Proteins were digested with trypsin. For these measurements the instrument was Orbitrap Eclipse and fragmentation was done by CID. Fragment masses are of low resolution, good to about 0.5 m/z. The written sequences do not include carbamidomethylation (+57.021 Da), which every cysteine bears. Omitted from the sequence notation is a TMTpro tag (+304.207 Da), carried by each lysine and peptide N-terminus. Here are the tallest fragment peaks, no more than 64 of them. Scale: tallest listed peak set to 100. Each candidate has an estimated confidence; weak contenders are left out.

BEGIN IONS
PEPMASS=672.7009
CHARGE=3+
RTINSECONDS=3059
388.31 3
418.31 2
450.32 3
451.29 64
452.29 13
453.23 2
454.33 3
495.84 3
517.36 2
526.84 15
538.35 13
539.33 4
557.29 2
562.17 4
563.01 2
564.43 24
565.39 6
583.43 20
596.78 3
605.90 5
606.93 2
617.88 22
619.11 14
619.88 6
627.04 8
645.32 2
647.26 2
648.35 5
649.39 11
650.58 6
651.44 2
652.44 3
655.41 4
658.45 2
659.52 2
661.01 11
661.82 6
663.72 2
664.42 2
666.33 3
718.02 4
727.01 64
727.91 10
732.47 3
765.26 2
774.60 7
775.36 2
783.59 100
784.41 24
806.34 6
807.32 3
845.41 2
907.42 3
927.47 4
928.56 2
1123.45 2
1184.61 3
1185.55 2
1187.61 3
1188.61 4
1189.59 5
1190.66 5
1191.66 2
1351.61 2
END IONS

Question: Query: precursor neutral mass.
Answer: 2015.081 Da. Working: subtract the proton mass 1.00728 from the m/z, then multiply by 3.

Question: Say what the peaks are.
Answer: 451.29: y1 +K | 564.43: y2 +L | 664.42: b3 +ACQ | 907.42: b6 +AAT | 454.33: b6++ | 1123.45: b8 +TD | 727.01: b11++ +SEL | 783.59: b12++ +L | 647.26: b3-NH3 | 452.29: y1 isotope | 565.39: y2 isotope

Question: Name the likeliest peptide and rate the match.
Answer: ACQAATTDSELLK
How sure: near certain
Could also be: none

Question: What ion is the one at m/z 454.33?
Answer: The signal at m/z 454.33 is annotated b6++: the first 6 residues (ACQAAT), charge 2+.

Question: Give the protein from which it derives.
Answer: Talin-2 (TLN2, Q9Y4G6), residues 756 to 768.

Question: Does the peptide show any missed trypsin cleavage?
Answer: Zero.

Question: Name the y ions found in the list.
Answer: y1 and y2.